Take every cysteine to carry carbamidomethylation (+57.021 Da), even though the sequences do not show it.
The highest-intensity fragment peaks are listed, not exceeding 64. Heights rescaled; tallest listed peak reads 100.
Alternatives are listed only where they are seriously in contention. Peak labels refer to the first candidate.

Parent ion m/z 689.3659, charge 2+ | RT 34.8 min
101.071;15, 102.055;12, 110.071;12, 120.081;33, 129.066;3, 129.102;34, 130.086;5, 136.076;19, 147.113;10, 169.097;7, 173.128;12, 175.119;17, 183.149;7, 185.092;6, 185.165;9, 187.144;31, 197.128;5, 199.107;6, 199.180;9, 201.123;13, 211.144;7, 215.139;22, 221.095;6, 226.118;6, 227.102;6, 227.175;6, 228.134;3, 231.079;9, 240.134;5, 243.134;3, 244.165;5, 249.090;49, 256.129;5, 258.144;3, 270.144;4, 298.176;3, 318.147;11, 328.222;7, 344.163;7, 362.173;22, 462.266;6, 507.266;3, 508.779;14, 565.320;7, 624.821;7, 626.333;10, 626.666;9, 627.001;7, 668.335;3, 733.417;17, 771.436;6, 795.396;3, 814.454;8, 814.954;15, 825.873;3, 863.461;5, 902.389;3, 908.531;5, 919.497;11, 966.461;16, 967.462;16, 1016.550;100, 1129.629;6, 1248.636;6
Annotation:
175.119  y1 +R
462.266  y4 +SSL
733.417  y7 +GTL
919.497  y8 +W
1016.550  y9 +P
508.779  y9++
1129.629  y10 +L
565.320  y10++
249.090  b2 +M[+15.9949]T
362.173  b3 +L
185.092  b2-CH4SO
231.079  b2-H2O
298.176  b3-CH4SO
344.163  b3-H2O
221.095  a2
First choice: M[+15.9949]TLPWGTLSSLR (confidence 99%)
Theoretical neutral mass: 1376.7122 Da; Precursor mass error: +3.6 ppm; Explained intensity: 38%; Bonds covered: 6 of 11; Species: Homo sapiens; Precursor neutral mass: 1376.717 Da; Order not fixed by the main ion series: M1-T2, G6-L8, S9-L11

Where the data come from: Sample from Homo sapiens. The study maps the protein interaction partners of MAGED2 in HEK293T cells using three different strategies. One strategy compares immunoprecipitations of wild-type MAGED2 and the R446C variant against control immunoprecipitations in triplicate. The sample: strain: HEK293T; material: cells. Enzyme used for proteolysis: trypsin. Which fragmentation method? HCD.